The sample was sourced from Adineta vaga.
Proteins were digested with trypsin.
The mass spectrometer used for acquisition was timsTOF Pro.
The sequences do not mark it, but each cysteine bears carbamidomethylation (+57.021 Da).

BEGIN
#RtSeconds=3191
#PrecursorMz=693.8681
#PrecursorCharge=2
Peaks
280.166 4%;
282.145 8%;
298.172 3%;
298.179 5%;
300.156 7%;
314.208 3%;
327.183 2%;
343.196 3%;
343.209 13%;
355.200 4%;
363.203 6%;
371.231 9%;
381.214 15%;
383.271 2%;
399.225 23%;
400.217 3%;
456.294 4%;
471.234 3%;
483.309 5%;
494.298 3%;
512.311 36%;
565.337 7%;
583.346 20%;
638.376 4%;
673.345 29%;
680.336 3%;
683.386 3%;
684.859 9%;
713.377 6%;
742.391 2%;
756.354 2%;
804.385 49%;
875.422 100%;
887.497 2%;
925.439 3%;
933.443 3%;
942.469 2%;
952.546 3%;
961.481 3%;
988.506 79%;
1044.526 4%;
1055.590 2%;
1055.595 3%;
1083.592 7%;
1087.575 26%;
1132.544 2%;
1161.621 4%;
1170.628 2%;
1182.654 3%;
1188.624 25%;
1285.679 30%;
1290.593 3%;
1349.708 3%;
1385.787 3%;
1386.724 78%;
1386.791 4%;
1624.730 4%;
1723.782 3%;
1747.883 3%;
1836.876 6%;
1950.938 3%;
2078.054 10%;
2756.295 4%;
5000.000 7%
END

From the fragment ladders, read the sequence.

With m/z 693.8681 and charge 2+, the precursor has a neutral mass of 1385.722 Da.

y series, reading in from the C-terminus, initial value water plus a proton (19.018):
y(n) 343.209: +324.191 = a gap of unknown composition
y(n) 456.294: +113.085 = L/I
y(n) 673.345: +217.051 = a gap (could be C(+57.02) + G, in either order)
y(n) 804.385: +131.040 = M
y(n) 875.422: +71.037 = A
y(n) 988.506: +113.084 = L/I
y(n) 1087.575: +99.069 = V
y(n) 1188.624: +101.049 = T
y(n) 1285.679: +97.055 = P
Mass difference, last y ion to MH+: 101.05 = T

We read the b series from the N-terminus, starting from a proton (1.007):
b(n) 300.156: +299.149 = a gap (could be L/I + W, in either order)
b(n) 399.225: +99.069 = V
b(n) 512.311: +113.086 = L/I
b(n) 583.346: +71.035 = A
b(n) 1044.526: +461.180 = a gap of unknown composition
Delta mass, final b ion to full peptide (MH+ minus water): 324.19 = a gap of unknown composition

Together the steps give TPTVLAM[217.051]L[324.191], with each open stretch written as its mass. I and L are not distinguished.

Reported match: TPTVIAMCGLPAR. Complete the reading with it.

217.051 = C(+57.02)G (calculated 217.052)
324.191 = PAR (calculated 324.191)
Calculated mass 1385.716 Da; observed 1385.722 Da.

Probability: 99%
Peak identities: internal PTV-H2O = 280.166; b3-H2O = 282.145; internal PTV = 298.179; b3 = 300.156; internal TVI = 314.208; y3 = 343.209; a4 = 371.231; b4-H2O = 381.214; b4 = 399.225; y4 = 456.294; b5-H2O = 494.298; b5 = 512.311; b6-H2O = 565.337; b6 = 583.346; y6 = 673.345; precursor-H2O(2+) = 684.859; y7 = 804.385; y8 = 875.422; y9 = 988.506; b10 = 1044.526; y10 = 1087.575; y11 = 1188.624; y12 = 1285.679; precursor = 1386.724